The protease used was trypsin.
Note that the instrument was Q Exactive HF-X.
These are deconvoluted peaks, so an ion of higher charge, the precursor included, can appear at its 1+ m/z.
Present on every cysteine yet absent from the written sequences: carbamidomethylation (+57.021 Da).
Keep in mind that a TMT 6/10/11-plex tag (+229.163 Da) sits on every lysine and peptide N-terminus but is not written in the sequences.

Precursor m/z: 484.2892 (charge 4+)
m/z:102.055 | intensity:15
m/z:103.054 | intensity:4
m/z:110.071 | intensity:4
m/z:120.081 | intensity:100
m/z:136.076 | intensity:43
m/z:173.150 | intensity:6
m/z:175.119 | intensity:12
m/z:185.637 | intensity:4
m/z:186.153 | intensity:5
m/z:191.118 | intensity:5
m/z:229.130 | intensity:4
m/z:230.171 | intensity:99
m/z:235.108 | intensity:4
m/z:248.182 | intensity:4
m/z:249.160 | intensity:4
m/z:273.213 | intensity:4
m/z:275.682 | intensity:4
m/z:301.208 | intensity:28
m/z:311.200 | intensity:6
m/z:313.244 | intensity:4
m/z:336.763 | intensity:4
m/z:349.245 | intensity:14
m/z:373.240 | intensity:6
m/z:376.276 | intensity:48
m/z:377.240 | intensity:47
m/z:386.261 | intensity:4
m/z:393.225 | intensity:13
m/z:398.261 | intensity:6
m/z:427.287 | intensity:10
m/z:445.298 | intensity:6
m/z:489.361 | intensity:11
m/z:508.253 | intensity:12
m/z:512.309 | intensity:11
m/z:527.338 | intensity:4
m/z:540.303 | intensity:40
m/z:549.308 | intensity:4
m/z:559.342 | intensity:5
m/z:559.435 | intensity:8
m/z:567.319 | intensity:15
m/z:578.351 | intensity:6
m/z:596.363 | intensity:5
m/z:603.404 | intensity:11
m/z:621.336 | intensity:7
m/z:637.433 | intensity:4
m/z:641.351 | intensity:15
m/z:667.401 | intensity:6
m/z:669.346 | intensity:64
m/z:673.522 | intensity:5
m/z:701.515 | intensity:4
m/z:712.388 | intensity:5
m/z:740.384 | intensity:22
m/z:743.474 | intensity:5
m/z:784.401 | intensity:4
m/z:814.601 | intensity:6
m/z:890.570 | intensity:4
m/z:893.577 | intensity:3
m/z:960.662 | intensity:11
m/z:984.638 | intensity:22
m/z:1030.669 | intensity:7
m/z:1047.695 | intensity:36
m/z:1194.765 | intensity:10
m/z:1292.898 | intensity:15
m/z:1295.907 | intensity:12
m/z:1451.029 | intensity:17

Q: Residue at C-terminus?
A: Lysine (K).

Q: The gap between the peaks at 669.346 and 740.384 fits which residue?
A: The gap amounts to 71.038; the matching residue is alanine (A) at residue mass 71.037.

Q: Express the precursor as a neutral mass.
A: In daltons, 1933.128, from (m/z − 1.00728) × 4.

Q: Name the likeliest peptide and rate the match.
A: FYEAFSKNLK
Estimated probability: 99%

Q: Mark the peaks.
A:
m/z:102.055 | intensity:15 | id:imm. E
m/z:103.054 | intensity:4 | id:?
m/z:110.071 | intensity:4 | id:?
m/z:120.081 | intensity:100 | id:imm. F
m/z:136.076 | intensity:43 | id:imm. Y
m/z:173.150 | intensity:6 | id:?
m/z:175.119 | intensity:12 | id:?
m/z:185.637 | intensity:4 | id:?
m/z:186.153 | intensity:5 | id:?
m/z:191.118 | intensity:5 | id:?
m/z:229.130 | intensity:4 | id:?
m/z:230.171 | intensity:99 | id:intact tag
m/z:235.108 | intensity:4 | id:int(FS)
m/z:248.182 | intensity:4 | id:?
m/z:249.160 | intensity:4 | id:?
m/z:273.213 | intensity:4 | id:?
m/z:275.682 | intensity:4 | id:?
m/z:301.208 | intensity:28 | id:?
m/z:311.200 | intensity:6 | id:?
m/z:313.244 | intensity:4 | id:?
m/z:336.763 | intensity:4 | id:?
m/z:349.245 | intensity:14 | id:a1
m/z:373.240 | intensity:6 | id:?
m/z:376.276 | intensity:48 | id:y1
m/z:377.240 | intensity:47 | id:b1
m/z:386.261 | intensity:4 | id:?
m/z:393.225 | intensity:13 | id:?
m/z:398.261 | intensity:6 | id:?
m/z:427.287 | intensity:10 | id:int(SK-H2O)
m/z:445.298 | intensity:6 | id:int(SK)
m/z:489.361 | intensity:11 | id:y2
m/z:508.253 | intensity:12 | id:?
m/z:512.309 | intensity:11 | id:a2
m/z:527.338 | intensity:4 | id:?
m/z:540.303 | intensity:40 | id:b2
m/z:549.308 | intensity:4 | id:?
m/z:559.342 | intensity:5 | id:int(SKN)
m/z:559.435 | intensity:8 | id:?
m/z:567.319 | intensity:15 | id:?
m/z:578.351 | intensity:6 | id:?
m/z:596.363 | intensity:5 | id:?
m/z:603.404 | intensity:11 | id:y3
m/z:621.336 | intensity:7 | id:?
m/z:637.433 | intensity:4 | id:?
m/z:641.351 | intensity:15 | id:a3
m/z:667.401 | intensity:6 | id:?
m/z:669.346 | intensity:64 | id:b3
m/z:673.522 | intensity:5 | id:?
m/z:701.515 | intensity:4 | id:?
m/z:712.388 | intensity:5 | id:a4
m/z:740.384 | intensity:22 | id:b4
m/z:743.474 | intensity:5 | id:?
m/z:784.401 | intensity:4 | id:?
m/z:814.601 | intensity:6 | id:?
m/z:890.570 | intensity:4 | id:?
m/z:893.577 | intensity:3 | id:?
m/z:960.662 | intensity:11 | id:y4
m/z:984.638 | intensity:22 | id:?
m/z:1030.669 | intensity:7 | id:y5-NH3
m/z:1047.695 | intensity:36 | id:y5
m/z:1194.765 | intensity:10 | id:y6
m/z:1292.898 | intensity:15 | id:?
m/z:1295.907 | intensity:12 | id:?
m/z:1451.029 | intensity:17 | id:?

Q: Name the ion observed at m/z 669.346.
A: That's b3 at m/z 669.346, in other words the first 3 residues (FYE), charge 1+.

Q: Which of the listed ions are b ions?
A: b1, b2, b3 and b4.

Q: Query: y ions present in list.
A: y1, y2, y3, y4, y5 and y6.

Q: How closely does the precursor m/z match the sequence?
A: The theoretical m/z is 484.2893, which gives an error of -0.2 ppm.